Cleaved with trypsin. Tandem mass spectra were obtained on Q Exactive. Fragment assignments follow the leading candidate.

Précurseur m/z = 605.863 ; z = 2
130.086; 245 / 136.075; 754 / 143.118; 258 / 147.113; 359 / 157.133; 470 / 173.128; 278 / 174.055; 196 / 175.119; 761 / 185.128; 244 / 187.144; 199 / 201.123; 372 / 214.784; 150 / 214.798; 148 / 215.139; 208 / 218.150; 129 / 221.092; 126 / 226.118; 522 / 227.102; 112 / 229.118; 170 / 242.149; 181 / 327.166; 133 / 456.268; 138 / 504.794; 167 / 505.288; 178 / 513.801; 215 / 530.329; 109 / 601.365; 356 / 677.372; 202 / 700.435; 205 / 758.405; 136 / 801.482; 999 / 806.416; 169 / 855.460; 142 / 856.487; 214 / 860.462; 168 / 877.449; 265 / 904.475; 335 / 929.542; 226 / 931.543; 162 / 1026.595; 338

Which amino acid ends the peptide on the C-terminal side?
Arginine, written R.

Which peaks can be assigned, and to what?
175.119 [y1]; 530.329 [y4]; 601.365 [y5]; 700.435 [y6]; 801.482 [y7]; 929.542 [y8]; 1026.595 [y9]; 513.801 [y9++]; 185.128 [b2]; 456.268 [y8-H2O++]; 504.794 [y9-H2O++]; 505.288 [y9-NH3++]; 157.133 [a2]; 173.128 [internal-TV-CO]; 201.123 [internal-TV]; 226.118 [internal-PQ]; 327.166 [internal-PQT]

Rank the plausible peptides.
ALPQTVAILER (secure)

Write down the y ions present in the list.
y1, y4, y5, y6, y7, y8 and y9.

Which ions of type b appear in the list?
b2.